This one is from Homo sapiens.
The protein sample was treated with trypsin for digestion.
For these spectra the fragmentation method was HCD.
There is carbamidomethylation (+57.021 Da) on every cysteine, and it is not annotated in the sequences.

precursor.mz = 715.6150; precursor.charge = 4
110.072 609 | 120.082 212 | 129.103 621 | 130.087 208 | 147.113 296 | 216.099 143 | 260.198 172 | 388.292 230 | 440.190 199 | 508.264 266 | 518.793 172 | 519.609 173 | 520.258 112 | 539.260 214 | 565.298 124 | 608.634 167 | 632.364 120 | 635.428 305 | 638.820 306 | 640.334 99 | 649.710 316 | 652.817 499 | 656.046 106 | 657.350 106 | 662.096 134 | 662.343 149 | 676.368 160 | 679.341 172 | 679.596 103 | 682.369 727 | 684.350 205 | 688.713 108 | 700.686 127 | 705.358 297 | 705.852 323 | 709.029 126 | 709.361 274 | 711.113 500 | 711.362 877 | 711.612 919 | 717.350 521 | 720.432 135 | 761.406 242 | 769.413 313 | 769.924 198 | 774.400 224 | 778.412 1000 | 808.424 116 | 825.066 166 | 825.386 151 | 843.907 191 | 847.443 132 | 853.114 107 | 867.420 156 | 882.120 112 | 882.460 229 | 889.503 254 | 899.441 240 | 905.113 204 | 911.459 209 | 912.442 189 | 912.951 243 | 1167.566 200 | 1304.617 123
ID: TNSHVKEELEHPGVEHFKEEDKLK [almost certain]
Mods: none
Molecular formula: C125H195N35O42
From protein: PHD finger protein 3 (PHF3, Q92576)
Position in protein: 639-662
Measured neutral mass: 2858.431 Da
Residues the ladder does not order: T1-N2, K6-L9, P12-E15, E20-D21
Peaks accounted for: 147.113: y1, 260.198: y2, 388.292: y3, 632.364: y5, 761.406: y6, 889.503: y7, 518.793: y8^2, 778.412: y13^2, 911.459: y15^2, 774.400: y19^3, 853.114: y21^3, 882.120: y22^3, 216.099: b2, 440.190: b4, 539.260: b5, 1167.566: b10, 1304.617: b11, 652.817: b11^2, 843.907: b15^2, 912.442: b16^2, 608.634: b16^3, 867.420: b22^3, 905.113: b23^3, 129.103: y1-H2O, 130.087: y1-NH3, 769.413: y13-H2O^2, 711.113: precursor-H2O^4, 711.362: precursor-NH3^4, 110.072: immonium H, 120.082: immonium F, 711.612: precursor-NH3^4+i, 882.460: y22^3+i, 912.951: b16^2+i